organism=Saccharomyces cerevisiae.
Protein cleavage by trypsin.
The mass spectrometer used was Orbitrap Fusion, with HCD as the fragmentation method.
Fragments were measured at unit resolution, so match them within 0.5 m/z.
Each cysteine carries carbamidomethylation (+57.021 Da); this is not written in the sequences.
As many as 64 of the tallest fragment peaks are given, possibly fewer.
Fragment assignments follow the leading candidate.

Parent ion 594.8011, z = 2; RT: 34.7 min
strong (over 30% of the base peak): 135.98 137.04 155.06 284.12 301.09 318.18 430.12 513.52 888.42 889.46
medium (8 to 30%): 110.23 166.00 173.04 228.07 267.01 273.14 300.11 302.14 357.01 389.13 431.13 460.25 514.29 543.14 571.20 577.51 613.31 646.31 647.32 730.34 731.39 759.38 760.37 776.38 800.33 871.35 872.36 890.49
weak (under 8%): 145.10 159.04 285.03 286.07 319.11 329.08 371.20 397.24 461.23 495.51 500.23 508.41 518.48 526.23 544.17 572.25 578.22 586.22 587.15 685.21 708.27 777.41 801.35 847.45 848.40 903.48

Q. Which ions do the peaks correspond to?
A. 155.06 [y1]; 159.04 [imm. W]; 273.14 [a2]; 300.11 [y2-H2O]; 301.09 [b2]; 318.18 [y2]; 371.20 [y3-H2O]; 389.13 [y3]; 430.12 [b3]; 431.13 [b3 iso1]; 460.25 [y4]; 461.23 [y4 iso1]; 513.52 [y8²⁺]; 526.23 [b4-NH3]; 543.14 [b4]; 646.31 [y5]; 759.38 [y6]; 760.37 [y6 iso1]; 800.33 [b6]; 801.35 [b6 iso1]; 871.35 [b7]; 888.42 [y7]

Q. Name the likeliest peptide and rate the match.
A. YHEIWAAYK(+8.01)
Confidence in the match: very strong

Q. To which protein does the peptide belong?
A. Ribonucleoside-diphosphate reductase small chain 2 (RNR4, P49723), residues 42 to 50.